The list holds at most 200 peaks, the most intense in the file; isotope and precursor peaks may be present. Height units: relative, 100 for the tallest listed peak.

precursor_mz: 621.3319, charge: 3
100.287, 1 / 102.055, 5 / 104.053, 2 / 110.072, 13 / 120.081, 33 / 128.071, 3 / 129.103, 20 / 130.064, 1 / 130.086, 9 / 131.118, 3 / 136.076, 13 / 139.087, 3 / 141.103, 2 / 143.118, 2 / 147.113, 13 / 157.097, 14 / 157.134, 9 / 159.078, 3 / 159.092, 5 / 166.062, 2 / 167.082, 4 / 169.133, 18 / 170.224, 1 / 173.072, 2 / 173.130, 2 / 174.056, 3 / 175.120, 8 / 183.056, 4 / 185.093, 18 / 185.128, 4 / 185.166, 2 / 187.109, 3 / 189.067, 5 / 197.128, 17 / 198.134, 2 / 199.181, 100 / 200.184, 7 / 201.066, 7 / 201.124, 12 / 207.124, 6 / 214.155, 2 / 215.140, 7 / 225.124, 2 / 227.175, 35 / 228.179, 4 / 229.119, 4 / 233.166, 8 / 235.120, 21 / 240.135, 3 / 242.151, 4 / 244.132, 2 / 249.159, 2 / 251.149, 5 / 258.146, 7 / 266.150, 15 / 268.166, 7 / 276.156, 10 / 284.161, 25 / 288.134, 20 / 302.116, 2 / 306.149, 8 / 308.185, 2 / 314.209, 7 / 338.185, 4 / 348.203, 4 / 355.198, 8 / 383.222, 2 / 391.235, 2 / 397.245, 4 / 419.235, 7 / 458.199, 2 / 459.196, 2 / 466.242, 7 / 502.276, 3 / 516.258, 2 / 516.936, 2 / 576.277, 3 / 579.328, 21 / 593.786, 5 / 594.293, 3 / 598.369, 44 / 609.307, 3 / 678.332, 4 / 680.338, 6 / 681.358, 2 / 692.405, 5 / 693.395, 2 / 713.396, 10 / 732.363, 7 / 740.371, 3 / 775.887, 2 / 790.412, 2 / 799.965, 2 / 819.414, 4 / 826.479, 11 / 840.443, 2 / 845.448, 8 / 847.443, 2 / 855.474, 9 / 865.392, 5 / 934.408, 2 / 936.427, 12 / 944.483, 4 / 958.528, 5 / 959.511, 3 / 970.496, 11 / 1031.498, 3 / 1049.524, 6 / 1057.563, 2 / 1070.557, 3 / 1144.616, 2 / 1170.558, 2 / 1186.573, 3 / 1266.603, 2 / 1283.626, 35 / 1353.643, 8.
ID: LADKHDIVDYILQYR
Estimated confidence: very likely
Not ruled out: none
Modified residues: none | Molecular formula: C85H132N22O25 | Theoretical neutral mass: 1860.9734 Da | Bonds covered: 9 of 14 | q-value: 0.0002 | Source protein: DNA polymerase I (polA, O34996) | Position in protein: 568-582 | Observed mass: 1860.974 Da | Residues the ladder does not order: L1-A2, D3-D6, I7-V8
Labelled peaks:
* 579.328 = y4
* 136.076 = imm Y
* 110.072 = imm H
* 970.496 = y7
* 157.134 = a2
* 855.474 = y6
* 175.120 = y1
* 466.242 = y3
* 680.338 = b6
* 692.405 = y5
* 185.128 = b2
* 338.185 = y2

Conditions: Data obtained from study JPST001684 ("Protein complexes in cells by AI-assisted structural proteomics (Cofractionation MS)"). The sample was taken from Bacillus subtilis subsp. subtilis str. 168. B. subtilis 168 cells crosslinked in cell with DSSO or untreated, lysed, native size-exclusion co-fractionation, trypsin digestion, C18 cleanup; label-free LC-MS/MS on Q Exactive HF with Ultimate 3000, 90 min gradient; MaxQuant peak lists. Recorded for this sample: strain: 168. Protein cleavage by trypsin.